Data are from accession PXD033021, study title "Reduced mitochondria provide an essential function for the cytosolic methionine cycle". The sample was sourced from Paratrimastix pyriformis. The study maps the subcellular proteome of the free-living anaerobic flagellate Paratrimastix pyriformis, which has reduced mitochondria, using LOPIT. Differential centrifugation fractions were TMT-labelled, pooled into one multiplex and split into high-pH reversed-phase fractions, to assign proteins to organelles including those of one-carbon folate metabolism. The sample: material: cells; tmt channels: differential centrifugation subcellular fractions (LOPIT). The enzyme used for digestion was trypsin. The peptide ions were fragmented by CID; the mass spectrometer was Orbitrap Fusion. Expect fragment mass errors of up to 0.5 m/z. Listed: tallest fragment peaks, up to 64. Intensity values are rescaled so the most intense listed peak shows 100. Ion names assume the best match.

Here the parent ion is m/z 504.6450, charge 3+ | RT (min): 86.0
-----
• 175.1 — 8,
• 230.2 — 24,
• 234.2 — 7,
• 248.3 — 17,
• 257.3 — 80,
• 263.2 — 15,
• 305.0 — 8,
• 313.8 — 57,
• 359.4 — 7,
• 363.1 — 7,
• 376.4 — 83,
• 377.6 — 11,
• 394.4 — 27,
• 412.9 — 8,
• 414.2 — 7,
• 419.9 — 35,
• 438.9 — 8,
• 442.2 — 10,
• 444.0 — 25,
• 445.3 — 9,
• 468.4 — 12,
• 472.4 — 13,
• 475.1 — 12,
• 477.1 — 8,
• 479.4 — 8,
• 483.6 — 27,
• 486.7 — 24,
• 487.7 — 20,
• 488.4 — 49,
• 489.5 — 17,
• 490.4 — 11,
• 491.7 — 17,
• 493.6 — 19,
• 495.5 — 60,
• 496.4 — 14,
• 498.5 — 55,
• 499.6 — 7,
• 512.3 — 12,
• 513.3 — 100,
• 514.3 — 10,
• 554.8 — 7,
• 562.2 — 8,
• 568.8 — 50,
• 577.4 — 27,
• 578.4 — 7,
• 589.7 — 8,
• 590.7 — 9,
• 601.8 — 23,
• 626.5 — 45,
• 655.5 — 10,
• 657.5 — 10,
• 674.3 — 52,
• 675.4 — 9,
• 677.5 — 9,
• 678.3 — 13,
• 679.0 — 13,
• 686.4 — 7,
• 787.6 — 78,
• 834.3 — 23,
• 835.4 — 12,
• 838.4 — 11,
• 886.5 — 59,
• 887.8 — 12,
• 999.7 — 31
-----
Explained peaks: y1 376.4, y2 513.3, y2++ 257.3, y3 626.5, y3++ 313.8, y5++ 419.9, y8++ 577.4, b4 674.3, b5 787.6, b5++ 394.4, b6 886.5, b6++ 444.0, b7 999.7, b8++ 568.8, y2-H2O 495.5, y1 isotope 377.6, y2-H2O isotope 496.4, y2 isotope 514.3, b4 isotope 675.4
Likeliest peptide: (tmt)-EVSELVLHK(tmt)
Probability correct: 99%
Modified residues: a TMT 6/10/11-plex tag on the N-terminus and a TMT 6/10/11-plex tag on K9 | Molecular formula: C63[13C]8H120N14[15N]2O19 | Calculated mass: 1510.9125 Da | Matched intensity: 57% | Bonds covered: 6 of 8 | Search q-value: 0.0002 | From protein: Uncharacterized protein (PAPYR_6887, A0ABQ8UEG0) | Taxon: Paratrimastix pyriformis | Measured neutral mass: 1510.913 Da | Residues the ladder does not order: V2-E4